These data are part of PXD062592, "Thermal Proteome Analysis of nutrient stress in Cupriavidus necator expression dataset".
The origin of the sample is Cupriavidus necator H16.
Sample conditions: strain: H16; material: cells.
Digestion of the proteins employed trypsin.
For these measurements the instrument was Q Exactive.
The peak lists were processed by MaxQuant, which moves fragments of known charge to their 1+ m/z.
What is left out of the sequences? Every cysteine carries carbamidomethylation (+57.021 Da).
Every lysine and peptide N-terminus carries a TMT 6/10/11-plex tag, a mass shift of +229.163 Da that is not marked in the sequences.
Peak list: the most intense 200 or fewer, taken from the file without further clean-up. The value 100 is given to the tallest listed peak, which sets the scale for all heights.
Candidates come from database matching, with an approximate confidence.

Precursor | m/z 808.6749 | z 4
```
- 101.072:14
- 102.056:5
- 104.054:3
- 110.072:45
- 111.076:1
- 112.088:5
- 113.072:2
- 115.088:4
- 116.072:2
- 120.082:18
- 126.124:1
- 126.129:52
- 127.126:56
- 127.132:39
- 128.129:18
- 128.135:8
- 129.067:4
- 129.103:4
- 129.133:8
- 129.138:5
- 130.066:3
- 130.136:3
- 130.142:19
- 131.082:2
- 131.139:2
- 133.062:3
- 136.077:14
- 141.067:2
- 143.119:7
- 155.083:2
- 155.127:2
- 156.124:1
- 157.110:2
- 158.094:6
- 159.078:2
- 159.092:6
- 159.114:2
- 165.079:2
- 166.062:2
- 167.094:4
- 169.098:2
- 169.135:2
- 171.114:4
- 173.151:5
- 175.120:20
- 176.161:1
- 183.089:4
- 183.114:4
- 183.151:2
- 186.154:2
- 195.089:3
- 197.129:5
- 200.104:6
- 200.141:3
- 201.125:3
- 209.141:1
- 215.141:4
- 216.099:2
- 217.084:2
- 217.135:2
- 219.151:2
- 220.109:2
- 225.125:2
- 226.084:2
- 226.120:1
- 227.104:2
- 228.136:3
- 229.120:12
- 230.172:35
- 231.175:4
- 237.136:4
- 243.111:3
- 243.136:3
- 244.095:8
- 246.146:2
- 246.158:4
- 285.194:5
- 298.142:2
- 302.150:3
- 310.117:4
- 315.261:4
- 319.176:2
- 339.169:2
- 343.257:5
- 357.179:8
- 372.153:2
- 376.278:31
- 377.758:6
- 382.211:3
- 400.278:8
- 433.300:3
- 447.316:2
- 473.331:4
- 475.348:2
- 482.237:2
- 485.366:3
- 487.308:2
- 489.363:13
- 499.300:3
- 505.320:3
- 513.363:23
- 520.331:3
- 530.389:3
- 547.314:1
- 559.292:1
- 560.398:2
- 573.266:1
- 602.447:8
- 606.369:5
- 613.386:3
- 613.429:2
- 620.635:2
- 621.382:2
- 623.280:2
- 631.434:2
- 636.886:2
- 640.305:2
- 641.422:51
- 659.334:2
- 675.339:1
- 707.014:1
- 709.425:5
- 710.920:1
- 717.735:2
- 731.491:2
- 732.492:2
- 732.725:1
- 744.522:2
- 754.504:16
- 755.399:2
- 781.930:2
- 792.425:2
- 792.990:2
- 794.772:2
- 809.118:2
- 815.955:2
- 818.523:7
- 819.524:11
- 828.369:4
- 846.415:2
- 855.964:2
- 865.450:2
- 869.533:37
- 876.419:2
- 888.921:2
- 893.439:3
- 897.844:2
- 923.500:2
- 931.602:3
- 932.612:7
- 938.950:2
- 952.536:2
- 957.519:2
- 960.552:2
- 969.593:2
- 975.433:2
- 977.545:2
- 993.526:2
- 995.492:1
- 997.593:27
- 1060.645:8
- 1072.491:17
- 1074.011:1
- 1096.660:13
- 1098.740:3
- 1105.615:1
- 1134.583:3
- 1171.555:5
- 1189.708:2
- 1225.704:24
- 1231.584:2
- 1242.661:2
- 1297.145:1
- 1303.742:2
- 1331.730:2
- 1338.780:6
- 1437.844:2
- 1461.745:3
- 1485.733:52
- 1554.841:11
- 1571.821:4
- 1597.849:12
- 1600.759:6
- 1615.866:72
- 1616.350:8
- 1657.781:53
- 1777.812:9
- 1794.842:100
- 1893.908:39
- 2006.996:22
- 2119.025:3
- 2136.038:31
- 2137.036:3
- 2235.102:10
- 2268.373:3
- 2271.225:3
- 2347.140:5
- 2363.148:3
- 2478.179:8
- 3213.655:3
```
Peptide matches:
* LGLQLDQVEIVHGDTGRVPFGMGTYGSR: almost certain, 99%
Theoretical neutral mass: 3230.6709 Da
Precursor neutral mass: 3230.670 Da
Stretches of unproven order: T15-R17, G21-M22, G23-T24, G26-S27
Peak assignments: 175.12 y1, 319.18 y3, 482.24 y4, 640.31 y6, 828.37 y8, 975.43 y9, 1072.49 y10, 1171.56 y11, 1485.73 y14, 1600.76 y15, 1657.78 y16, 1794.84 y17, 1893.91 y18, 2007.00 y19, 2136.04 y20, 2235.10 y21, 2363.15 y22, 2478.18 y23, 343.26 b1, 400.28 b2, 513.36 b3, 641.42 b4, 754.50 b5, 869.53 b6, 997.59 b7, 1096.66 b8, 1225.70 b9, 1338.78 b10, 1437.84 b11, 157.11 y1-H2O, 158.09 y1-NH3, 302.15 y3-NH3, 623.28 y6-NH3, 1777.81 y17-NH3, 888.92 y17-H2O 2+, 938.95 y18-NH3 2+, 995.49 y19-NH3 2+, 2119.03 y20-NH3, 315.26 a1, 485.37 a3, 613.43 a4, 969.59 a7, 1616.35 prec 2+, 131.08 internal TG-CO, 141.07 internal TG-H2O, 143.12 internal GL-CO, 159.08 internal TG, 167.09 internal HG-CO, 169.14 internal VP-CO, 171.11 internal GL, 195.09 internal HG, 197.13 internal VP, 200.14 internal QV-CO, 201.13 internal LD-CO, 209.14 internal VH-CO, 215.14 internal EI-CO, 216.10 internal DQ-CO, 217.08 internal DT, 225.13 internal EI-H2O, 228.14 internal QV, 229.12 internal LD, 237.14 internal VH, 243.14 internal EI, 244.10 internal DQ, 310.12 internal HGD, 357.18 internal QLD, 101.07 Q immonium, 102.06 E immonium, 104.05 M immonium, 110.07 H immonium, 112.09 R-NH3 immonium, 120.08 F immonium, 136.08 Y immonium, 230.17 intact tag, 126.12 reporter ion, 126.13 reporter ion, 127.13 reporter ion, 127.13 reporter ion, 128.13 reporter ion, 128.14 reporter ion, 129.13 reporter ion, 129.14 reporter ion, 130.14 reporter ion, 130.14 reporter ion, 131.14 reporter ion, 111.08 H immonium M+1, 231.18 intact tag M+1, 2137.04 y20 M+1